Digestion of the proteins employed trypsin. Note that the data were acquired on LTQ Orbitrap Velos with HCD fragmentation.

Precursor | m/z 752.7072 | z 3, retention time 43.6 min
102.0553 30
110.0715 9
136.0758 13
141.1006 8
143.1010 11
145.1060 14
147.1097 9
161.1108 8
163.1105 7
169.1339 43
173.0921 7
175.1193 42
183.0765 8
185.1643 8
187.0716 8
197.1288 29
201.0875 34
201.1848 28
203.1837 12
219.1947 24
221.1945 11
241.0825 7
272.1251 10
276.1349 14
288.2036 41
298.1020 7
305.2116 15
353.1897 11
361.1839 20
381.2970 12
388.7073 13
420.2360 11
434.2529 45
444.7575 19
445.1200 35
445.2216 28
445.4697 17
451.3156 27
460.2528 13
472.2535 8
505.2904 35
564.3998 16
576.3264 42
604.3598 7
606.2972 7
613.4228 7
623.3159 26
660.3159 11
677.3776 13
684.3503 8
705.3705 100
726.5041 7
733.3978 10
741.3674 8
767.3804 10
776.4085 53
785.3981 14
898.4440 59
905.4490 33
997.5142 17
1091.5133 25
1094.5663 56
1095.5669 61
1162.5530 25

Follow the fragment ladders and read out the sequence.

Precursor neutral mass is 2255.100 Da (m/z 752.7072, charge state 3+).

y series, reading in from the C-terminus, initial value water plus a proton (19.018):
y1 175.1193: +156.1015 = R
y? 361.1839: +186.0646 = a gap that may be W, or A + D, or E + G (this step gives no order)
y? 460.2528: +99.0689 = V
y? 623.3159: +163.0631 = Y
y? 898.4440: +275.1281 = a gap that may be F + Q (this step gives no order)
y? 997.5142: +99.0702 = V
y? 1094.5663: +97.0521 = P
Intact peptide (MH+) less the final y ion: 1161.54 = an open gap

b series (read from the N-terminus; start 1.007, a proton):
b1 434.2529: +433.2456 = E with the terminal +304.21
b2 505.2904: +71.0375 = A
b3 576.3264: +71.0360 = A
b4 705.3705: +129.0441 = E
b5 776.4085: +71.0380 = A
b6 905.4490: +129.0405 = E
b? 1091.5133: +186.0643 = a gap that may be W, or A + D, or E + G (this step gives no order)
b? 1162.5530: +71.0397 = A

Combined: (itraq8)-EAAEAE[gap 186.0643]APV[gap 275.1281]YV[gap 186.0646]R. These steps give only the mass of each gap.

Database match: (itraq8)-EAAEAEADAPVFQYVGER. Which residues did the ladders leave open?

- AD: calculated 186.064, observed 186.0643
- FQ: calculated 275.127, observed 275.1281
- GE: calculated 186.064, observed 186.0646
The whole peptide comes to 2255.101 Da, against 2255.100 measured.

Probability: 99%
Fragment annotation:
- E immonium, 102.0553
- Y immonium, 136.0758
- int PV-CO, 169.1339
- int AE-CO, 173.0921
- y1, 175.1193
- int AE-H2O, 183.0765
- int AD, 187.0716
- int PV, 197.1288
- int AE, 201.0875
- int AAE, 272.1251
- int FQ, 276.1349
- tag ion, 305.2116
- y3, 361.1839
- b1, 434.2529
- y4, 460.2528
- int PVFQ, 472.2535
- b2, 505.2904
- b3, 576.3264
- y5-NH3, 606.2972
- y5, 623.3159
- a4, 677.3776
- b4, 705.3705
- y14-H2O²⁺, 767.3804
- b5, 776.4085
- y7, 898.4440
- b6, 905.4490
- y8, 997.5142
- b8, 1091.5133
- y9, 1094.5663
- y9 13C, 1095.5669
- b9, 1162.5530